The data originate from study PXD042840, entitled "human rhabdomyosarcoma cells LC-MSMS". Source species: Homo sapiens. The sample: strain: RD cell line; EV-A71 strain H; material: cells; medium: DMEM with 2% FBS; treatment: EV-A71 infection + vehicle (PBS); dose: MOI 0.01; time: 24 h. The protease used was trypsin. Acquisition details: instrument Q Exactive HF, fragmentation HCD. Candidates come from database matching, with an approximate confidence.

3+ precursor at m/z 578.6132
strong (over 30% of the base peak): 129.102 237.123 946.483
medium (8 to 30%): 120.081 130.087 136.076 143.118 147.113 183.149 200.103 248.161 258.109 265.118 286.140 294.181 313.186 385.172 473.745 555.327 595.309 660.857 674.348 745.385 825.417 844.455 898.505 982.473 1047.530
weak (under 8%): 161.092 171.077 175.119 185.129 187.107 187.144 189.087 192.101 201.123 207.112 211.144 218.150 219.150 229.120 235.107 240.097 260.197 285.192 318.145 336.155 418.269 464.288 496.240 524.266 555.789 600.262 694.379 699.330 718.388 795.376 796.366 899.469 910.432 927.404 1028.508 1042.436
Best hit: TYSTSFTPMYHAVTK (confidence 0.99)
Formula: C79H116N18O24S; Calculated mass: 1732.8131 Da; Error: +2.7 ppm; Share of listed intensity explained: 54%; Protein's organism: Homo sapiens; Order taken from the database: T1-Y2, S3-F6, P8-M9, A12-V13
What each peak is: immonium F 120.081, y1-H2O 129.102, y1-NH3 130.087, immonium Y 136.076, y1 147.113, internal ST-CO 161.092, internal ST-H2O 171.077, internal ST 189.087, y4-NH3^2+ 201.123, internal SF-CO 207.112, internal SF 235.107, a2 237.123, y2 248.161, b2 265.118, internal TSF-H2O 318.145, internal TSF 336.155, y4 418.269, y8^2+ 473.745, y9^2+ 524.266, y5 555.327, internal PMYHA 600.262, internal PMYHAV 699.330, y6 718.388, y8 946.483, y9 1047.530